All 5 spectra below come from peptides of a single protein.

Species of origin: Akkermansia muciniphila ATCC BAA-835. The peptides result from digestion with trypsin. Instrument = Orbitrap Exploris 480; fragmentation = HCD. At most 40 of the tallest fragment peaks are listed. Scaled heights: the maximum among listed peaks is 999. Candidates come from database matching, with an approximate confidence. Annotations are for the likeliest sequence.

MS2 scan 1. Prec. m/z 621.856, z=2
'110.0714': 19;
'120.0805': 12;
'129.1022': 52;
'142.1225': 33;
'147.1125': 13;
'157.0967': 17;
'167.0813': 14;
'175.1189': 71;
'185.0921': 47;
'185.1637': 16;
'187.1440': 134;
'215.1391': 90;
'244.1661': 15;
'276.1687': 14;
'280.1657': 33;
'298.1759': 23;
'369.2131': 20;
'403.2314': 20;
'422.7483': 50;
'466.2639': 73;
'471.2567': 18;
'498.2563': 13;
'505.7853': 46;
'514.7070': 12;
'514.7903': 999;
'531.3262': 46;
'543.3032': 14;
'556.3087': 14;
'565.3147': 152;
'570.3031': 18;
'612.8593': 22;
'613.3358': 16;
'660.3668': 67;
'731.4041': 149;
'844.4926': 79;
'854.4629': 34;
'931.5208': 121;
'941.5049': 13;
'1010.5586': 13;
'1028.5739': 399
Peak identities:
157.10 internal PS-CO
167.08 internal PS-H2O
175.12 y1
185.09 internal PS
187.14 a2
215.14 b2
280.17 internal PSL-H2O
298.18 internal PSL
369.21 internal PSLA
403.23 y3
422.75 y7^2+
466.26 y8^2+
498.26 internal PSLAE
505.79 y9-H2O^2+
514.79 y9^2+
531.33 y4
556.31 y10-H2O^2+
565.31 y10^2+
660.37 y5
731.40 y6
844.49 y7
931.52 y8
1010.56 y9-H2O
1028.57 y9
Potential peptides:
  ITPSLAEKLDR (prob. 0.99)

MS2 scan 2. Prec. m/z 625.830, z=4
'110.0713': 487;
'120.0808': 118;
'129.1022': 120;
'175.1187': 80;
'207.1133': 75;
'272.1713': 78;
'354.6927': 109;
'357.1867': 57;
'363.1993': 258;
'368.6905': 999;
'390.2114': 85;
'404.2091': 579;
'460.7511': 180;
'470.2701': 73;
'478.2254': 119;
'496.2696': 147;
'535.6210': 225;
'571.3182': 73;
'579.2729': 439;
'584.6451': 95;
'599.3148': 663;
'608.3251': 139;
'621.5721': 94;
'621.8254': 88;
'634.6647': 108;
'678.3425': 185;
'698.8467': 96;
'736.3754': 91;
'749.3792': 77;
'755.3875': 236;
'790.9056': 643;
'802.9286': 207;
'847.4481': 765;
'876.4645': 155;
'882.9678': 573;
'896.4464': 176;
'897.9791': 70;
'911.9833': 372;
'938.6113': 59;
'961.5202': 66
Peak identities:
110.07 Imm-H
120.08 Imm-F
175.12 y1
357.19 b3
363.20 y3
368.69 b6^2+
404.21 b7^2+
460.75 b8^2+
470.27 b4
478.23 y4
496.27 b9^2+
535.62 b15^3+
571.32 a5
579.27 y5
584.65 b16^3+
599.31 b5
608.33 b17^3+
621.57 p-NH3^4+
621.83 p-NH3^4+ isotope
634.66 y18^3+
678.34 y6
698.85 y13^2+
736.38 b6
749.38 y7
755.39 y14^2+
790.91 y15^2+
802.93 b15^2+
847.45 y16^2+
876.46 b16^2+
882.97 y17^2+
896.45 y8
911.98 b17^2+
961.52 b18^2+
Potential peptides:
  RAELEHALALARGTDFAVTDTSR (prob. 0.99)

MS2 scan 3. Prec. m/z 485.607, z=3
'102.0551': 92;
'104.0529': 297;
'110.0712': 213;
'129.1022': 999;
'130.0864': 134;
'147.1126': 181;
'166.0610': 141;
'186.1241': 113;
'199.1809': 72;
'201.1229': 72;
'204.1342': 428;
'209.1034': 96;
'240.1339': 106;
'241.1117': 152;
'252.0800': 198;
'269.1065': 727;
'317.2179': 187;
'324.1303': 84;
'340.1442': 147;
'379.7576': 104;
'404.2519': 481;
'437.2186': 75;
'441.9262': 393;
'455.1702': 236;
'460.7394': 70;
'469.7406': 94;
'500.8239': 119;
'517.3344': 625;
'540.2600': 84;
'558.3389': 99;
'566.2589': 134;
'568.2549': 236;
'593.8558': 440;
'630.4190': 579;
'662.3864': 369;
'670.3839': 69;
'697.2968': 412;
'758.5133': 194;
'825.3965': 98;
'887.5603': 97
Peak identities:
102.06 Imm-E
104.05 Imm-M
110.07 Imm-H
129.10 y1-H2O
130.09 y1-NH3
147.11 y1
186.12 y2-H2O
201.12 internal LS
204.13 y2
209.10 internal HA
241.11 a2
269.11 b2
317.22 y3
324.13 internal HAD
340.14 b3
379.76 y7^2+
404.25 y4
441.93 y12^3+
455.17 b4
460.74 b8-H2O^2+
469.74 b8^2+
500.82 y9^2+
517.33 y5
540.26 a5
558.34 y10^2+
568.25 b5
593.86 y11^2+
630.42 y6
662.39 y12^2+
697.30 b6
758.51 y7
825.40 b7
887.56 y8
Potential peptides:
  MHADLEKLLSLGK (prob. 0.99)

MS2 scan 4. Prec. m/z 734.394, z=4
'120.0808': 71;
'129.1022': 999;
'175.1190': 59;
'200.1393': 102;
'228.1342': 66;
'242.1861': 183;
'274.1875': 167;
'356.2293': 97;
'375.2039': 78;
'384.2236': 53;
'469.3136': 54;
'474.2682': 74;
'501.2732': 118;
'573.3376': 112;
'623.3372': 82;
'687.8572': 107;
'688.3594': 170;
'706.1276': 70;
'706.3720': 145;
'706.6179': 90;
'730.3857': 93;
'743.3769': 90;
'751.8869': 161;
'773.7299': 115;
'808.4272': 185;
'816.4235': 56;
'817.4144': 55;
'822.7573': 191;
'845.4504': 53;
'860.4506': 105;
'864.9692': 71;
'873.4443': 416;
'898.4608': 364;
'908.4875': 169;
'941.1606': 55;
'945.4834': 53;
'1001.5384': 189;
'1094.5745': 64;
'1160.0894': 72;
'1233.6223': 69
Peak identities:
120.08 Imm-F
175.12 y1
200.14 internal NL-CO
228.13 internal NL
242.19 b2
274.19 y2
356.23 b3
375.20 internal NLF
469.31 b4
474.27 y4
501.27 y9^2+
573.34 y5
623.34 y11^2+
687.86 y12^2+
688.36 y6
743.38 y13-NH3^2+
751.89 y13^2+
773.73 y20^3+
808.43 y14^2+
816.42 y7
822.76 y21^3+
845.45 b14^2+
860.45 y22^3+
864.97 y15^2+
873.44 y8
898.46 y23^3+
908.49 y16^2+
941.16 y24^3+
1001.54 y9
1094.57 y19^2+
1160.09 y20^2+
1233.62 y21^2+
Potential peptides:
  LKNLFMEDKSIIQEMIKGQDVAEVR (prob. 0.99)

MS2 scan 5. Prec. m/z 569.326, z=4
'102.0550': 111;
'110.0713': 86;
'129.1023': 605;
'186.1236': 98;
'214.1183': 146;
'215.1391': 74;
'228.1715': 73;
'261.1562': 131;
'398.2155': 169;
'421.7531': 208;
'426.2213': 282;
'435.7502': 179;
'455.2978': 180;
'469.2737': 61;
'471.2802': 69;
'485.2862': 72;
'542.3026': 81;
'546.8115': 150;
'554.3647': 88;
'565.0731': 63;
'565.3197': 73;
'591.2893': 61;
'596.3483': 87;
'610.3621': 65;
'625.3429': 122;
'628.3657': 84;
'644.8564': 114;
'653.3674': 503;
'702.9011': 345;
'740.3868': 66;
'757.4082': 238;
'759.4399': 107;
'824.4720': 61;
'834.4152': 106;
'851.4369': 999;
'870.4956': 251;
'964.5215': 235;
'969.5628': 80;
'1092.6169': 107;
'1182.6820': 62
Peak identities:
102.06 Imm-E
110.07 Imm-H
129.10 b2^2+
186.12 internal VN-CO
214.12 internal VN
228.17 internal VK
261.16 y2
398.22 y3
426.22 y7^2+
435.75 b7^2+
455.30 internal NVKI
485.29 b8^2+
542.30 b9^2+
546.81 y9^2+
565.07 p-NH3^4+
565.32 p-NH3^4+ isotope
591.29 internal PENLH
596.35 y10^2+
610.36 b5-H2O
625.34 y5
628.37 b5
644.86 y11-NH3^2+
653.37 y11^2+
702.90 y12^2+
740.39 b6-NH3
757.41 b6
759.44 y13^2+
834.42 y7-NH3
851.44 y7
870.50 b7
964.52 y8
969.56 b8
1092.62 y9
1182.68 b10
Potential peptides:
  KKELEELVNVKIPENLHNK (prob. 0.99)

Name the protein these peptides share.
GreA/GreB family elongation factor (Amuc_0531, B2UNZ9).

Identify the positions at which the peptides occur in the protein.
MHADLEKLLSLGK (1-13), ITPSLAEKLDR (14-24), LKNLFMEDKSIIQEMIKGQDVAEVR (386-410), KKELEELVNVKIPENLHNK (470-488), RAELEHALALARGTDFAVTDTSR (517-539).

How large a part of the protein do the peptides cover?
91 of 615 residues covered (15%).